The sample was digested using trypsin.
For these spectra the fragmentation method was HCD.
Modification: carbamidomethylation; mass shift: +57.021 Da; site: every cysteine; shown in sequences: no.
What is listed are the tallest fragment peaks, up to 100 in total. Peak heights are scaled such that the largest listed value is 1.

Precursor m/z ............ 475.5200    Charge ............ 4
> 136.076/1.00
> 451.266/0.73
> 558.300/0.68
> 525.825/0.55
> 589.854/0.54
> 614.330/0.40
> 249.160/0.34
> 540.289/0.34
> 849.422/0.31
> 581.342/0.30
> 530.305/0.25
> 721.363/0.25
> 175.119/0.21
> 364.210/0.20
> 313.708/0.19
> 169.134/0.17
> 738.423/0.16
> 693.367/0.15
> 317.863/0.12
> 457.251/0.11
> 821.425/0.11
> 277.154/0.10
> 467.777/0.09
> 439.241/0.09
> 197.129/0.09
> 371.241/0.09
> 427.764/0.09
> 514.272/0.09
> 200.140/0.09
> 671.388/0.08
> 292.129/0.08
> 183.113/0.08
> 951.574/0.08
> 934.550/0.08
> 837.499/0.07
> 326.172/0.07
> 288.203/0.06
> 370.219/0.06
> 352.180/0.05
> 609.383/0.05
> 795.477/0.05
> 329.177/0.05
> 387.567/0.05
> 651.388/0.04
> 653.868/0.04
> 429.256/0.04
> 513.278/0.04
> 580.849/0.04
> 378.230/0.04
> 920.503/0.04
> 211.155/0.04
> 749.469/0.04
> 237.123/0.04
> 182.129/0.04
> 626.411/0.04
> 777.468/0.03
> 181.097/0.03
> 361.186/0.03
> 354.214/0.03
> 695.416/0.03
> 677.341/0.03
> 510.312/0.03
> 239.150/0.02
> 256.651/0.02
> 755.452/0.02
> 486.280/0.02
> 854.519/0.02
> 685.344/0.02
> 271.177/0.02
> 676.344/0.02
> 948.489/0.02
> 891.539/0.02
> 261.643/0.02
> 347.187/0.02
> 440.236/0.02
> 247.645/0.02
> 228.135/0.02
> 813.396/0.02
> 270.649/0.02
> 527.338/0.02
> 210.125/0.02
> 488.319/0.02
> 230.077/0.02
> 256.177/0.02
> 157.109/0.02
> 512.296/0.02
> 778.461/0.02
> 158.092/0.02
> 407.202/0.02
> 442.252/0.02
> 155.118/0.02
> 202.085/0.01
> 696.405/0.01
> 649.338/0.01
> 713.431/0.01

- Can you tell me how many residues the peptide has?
  The peptide is 17 residues long.

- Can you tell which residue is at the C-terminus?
  R, that is, arginine.

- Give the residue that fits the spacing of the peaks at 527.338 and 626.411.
  The distance between the peaks is 99.073, which fits the residue mass of valine (V), 99.068.

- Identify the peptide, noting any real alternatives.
  #1 RVGGSTYQVPVEVRPVR: 99%

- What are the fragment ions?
  136.076 (imm(Y)); 558.300 (b6); 525.825 (y9++); 589.854 (y10++); 540.289 (b6-H2O); 849.422 (b8); 581.342 (y10-NH3++); 530.305 (a6); 721.363 (b7); 175.119 (y1); 313.708 (y5++); 169.134 (int VP-CO); 738.423 (y6-NH3); 693.367 (a7); 317.863 (y8+++); 457.251 (b5); 821.425 (a8); 467.777 (y8-NH3++); 439.241 (b5-H2O); 197.129 (int VP); 371.241 (y3); 427.764 (y7++); 514.272 (b10-H2O++); 200.140 (int QV-CO); 671.388 (y11++); 292.129 (int YQ); 951.574 (y8); 934.550 (y8-NH3); 837.499 (y7-NH3); 326.172 (int PVE); 370.219 (b4); 352.180 (b7-H2O++); 609.383 (y5-NH3); 429.256 (a5); 580.849 (y10-H2O++); 378.230 (y6++); 626.411 (y5); 361.186 (b7++); 354.214 (y3-NH3); 510.312 (y4-NH3); 239.150 (b2-NH3); 755.452 (y6); 854.519 (y7); 948.489 (b9); 228.135 (int QV); 270.649 (b6-H2O++); 527.338 (y4); 256.177 (b2); 157.109 (y1-H2O); 158.092 (y1-NH3)

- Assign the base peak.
  What appears at m/z 136.076 is imm(Y), namely the immonium ion of tyrosine.

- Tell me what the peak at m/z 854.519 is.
  m/z 854.519 is identified as y7, representing the last 7 residues (VEVRPVR), charge 1+.

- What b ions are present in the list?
  b2, b4, b5, b6, b7, b8 and b9.

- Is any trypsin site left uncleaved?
  The number of missed sites is 1: after R1.